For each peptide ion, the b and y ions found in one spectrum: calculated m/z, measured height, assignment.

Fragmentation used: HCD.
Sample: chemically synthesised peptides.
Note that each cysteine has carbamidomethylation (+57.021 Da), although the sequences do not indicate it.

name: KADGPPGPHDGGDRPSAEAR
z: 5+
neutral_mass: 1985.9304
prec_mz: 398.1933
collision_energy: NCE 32
peak_list:
  175.119: 16  # y1+
  246.156: 63  # y2+
  372.188: 100  # b4+
  393.714: 28  # y7++
  423.197: 70  # y12+++
  455.548: 48  # y13+++
  474.555: 62  # y14+++
  506.906: 66  # y15+++
  508.249: 90  # y10++
  565.763: 91  # y11++
  630.321: 40  # y6+
  634.292: 46  # y12++
  682.819: 29  # y13++
  711.329: 54  # y14++

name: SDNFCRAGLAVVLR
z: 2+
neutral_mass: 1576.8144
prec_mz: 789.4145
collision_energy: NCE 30
peak_list:
  175.119: 19  # y1+
  203.066: 1  # b2+
  288.203: 3  # y2+
  317.109: 2  # b3+
  387.271: 3  # y3+
  464.178: 2  # b4+
  486.340: 2  # y4+
  511.230: 1  # b9++
  546.748: 4  # b10++
  557.377: 3  # y5+
  557.829: 1  # y10++
  596.282: 3  # b11++
  631.364: 1  # y11++
  645.817: 1  # b12++
  670.461: 1  # y6+
  688.385: 100  # y12++
  727.482: 6  # y7+
  798.520: 10  # y8+
  1021.452: 2  # b9+
  1092.489: 4  # b10+
  1191.557: 6  # b11+
  1290.626: 4  # b12+
  1403.710: 8  # b13+

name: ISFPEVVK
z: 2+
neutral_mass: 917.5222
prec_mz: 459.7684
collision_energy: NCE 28
peak_list:
  147.113: 3  # y1+
  201.123: 29  # b2+
  246.181: 3  # y2+
  286.176: 5  # y5++
  345.250: 5  # y3+
  348.192: 1  # b3+
  359.710: 19  # y6++
  445.245: 2  # b4+
  474.292: 2  # y4+
  571.345: 63  # y5+
  673.356: 1  # b6+
  718.413: 67  # y6+
  805.445: 100  # y7+

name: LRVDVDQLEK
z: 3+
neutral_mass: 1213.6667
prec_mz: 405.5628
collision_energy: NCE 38
peak_list:
  147.113: 19  # y1+
  242.648: 5  # b4++
  259.153: 1  # y4++
  270.192: 16  # b2+
  276.155: 11  # y2+
  369.261: 5  # b3+
  389.239: 9  # y3+
  484.288: 100  # b4+
  517.298: 2  # y4+
  583.356: 8  # b5+
  632.325: 5  # y5+
  698.383: 13  # b6+
  826.442: 1  # b7+

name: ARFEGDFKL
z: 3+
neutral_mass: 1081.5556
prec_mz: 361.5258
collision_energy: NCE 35
peak_list:
  132.102: 7  # y1+
  204.136: 1  # y3++
  228.146: 100  # b2+
  260.197: 44  # y2+
  261.650: 2  # y4++
  375.214: 34  # b3+
  407.265: 17  # y3+
  412.190: 1  # b7++
  504.257: 19  # b4+
  522.292: 4  # y4+
  561.278: 10  # b5+
  579.314: 6  # y5+
  676.305: 9  # b6+

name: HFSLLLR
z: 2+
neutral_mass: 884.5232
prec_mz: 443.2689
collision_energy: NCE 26
peak_list:
  175.119: 13  # y1+
  285.135: 52  # b2+
  288.203: 2  # y2+
  372.167: 2  # b3+
  374.739: 1  # y6++
  401.287: 4  # y3+
  485.251: 2  # b4+
  514.371: 7  # y4+
  598.335: 5  # b5+
  601.403: 100  # y5+
  711.419: 3  # b6+
  748.472: 89  # y6+

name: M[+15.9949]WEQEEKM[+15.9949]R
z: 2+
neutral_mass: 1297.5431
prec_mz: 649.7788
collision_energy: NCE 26
peak_list:
  175.119: 19  # y1+
  322.154: 19  # y2+
  334.122: 89  # b2+
  450.249: 38  # y3+
  463.165: 59  # b3+
  483.221: 8  # y7++
  576.261: 26  # y8++
  579.292: 34  # y4+
  591.223: 10  # b4+
  708.334: 39  # y5+
  720.266: 10  # b5+
  836.393: 93  # y6+
  849.308: 18  # b6+
  965.436: 100  # y7+
  977.403: 7  # b7+
  1151.515: 9  # y8+

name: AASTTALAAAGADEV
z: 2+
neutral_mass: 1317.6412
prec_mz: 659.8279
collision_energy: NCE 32
peak_list:
  118.086: 100  # y1+
  143.081: 63  # b2+
  230.114: 36  # b3+
  247.129: 34  # y2+
  362.156: 53  # y3+
  432.209: 32  # b5+
  433.193: 23  # y4+
  490.214: 26  # y5+
  503.246: 73  # b6+
  561.251: 77  # y6+
  616.330: 59  # b7+
  632.289: 51  # y7+
  687.367: 89  # b8+
  703.326: 39  # y8+
  758.404: 35  # b9+
  829.441: 21  # b10+

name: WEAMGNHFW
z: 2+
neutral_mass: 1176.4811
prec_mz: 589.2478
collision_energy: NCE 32
peak_list:
  205.097: 100  # y1+
  316.129: 28  # b2+
  352.166: 12  # y2+
  387.166: 9  # b3+
  489.224: 13  # y3+
  660.289: 13  # y5+
  791.329: 18  # y6+
  862.366: 35  # y7+
  991.409: 12  # y8+

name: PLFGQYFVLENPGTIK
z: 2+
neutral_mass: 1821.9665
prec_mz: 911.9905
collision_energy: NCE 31
peak_list:
  147.113: 9  # y1+
  211.144: 89  # b2+
  260.197: 11  # y2+
  358.213: 28  # b3+
  361.245: 6  # y3+
  415.234: 14  # b4+
  418.266: 4  # y4+
  515.319: 100  # y5+
  543.293: 29  # b5+
  629.362: 42  # y6+
  706.356: 27  # b6+
  758.404: 33  # y7+
  806.922: 4  # y14++
  853.424: 17  # b7+
  871.488: 60  # y8+
  952.493: 20  # b8+
  970.557: 46  # y9+
  1065.577: 9  # b9+
  1117.625: 56  # y10+
  1194.619: 8  # b10+
  1280.688: 49  # y11+
  1308.662: 7  # b11+
  1408.747: 9  # y12+
  1465.769: 33  # y13+
  1563.784: 2  # b14+
  1612.837: 23  # y14+
  1725.921: 2  # y15+

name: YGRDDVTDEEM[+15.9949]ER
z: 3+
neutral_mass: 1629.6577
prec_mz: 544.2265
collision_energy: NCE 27
peak_list:
  175.119: 10  # y1+
  226.102: 1  # y3++
  290.623: 3  # y4++
  304.127: 22  # b5++
  304.162: 11  # y2+
  353.661: 10  # b6++
  355.145: 5  # y5++
  377.193: 2  # b3+
  404.185: 28  # b7++
  412.658: 13  # y6++
  451.197: 34  # y3+
  461.699: 37  # b8++
  463.182: 26  # y7++
  492.220: 3  # b4+
  512.716: 3  # y8++
  526.220: 12  # b9++
  580.240: 64  # y4+
  590.741: 5  # b10++
  607.247: 57  # b5+
  664.259: 3  # b11++
  706.315: 100  # b6+
  709.282: 61  # y5+
  734.304: 9  # y12++
  807.363: 26  # b7+
  824.309: 88  # y6+
  922.390: 23  # b8+
  925.357: 29  # y7+
  1051.433: 6  # b9+
  1180.475: 2  # b10+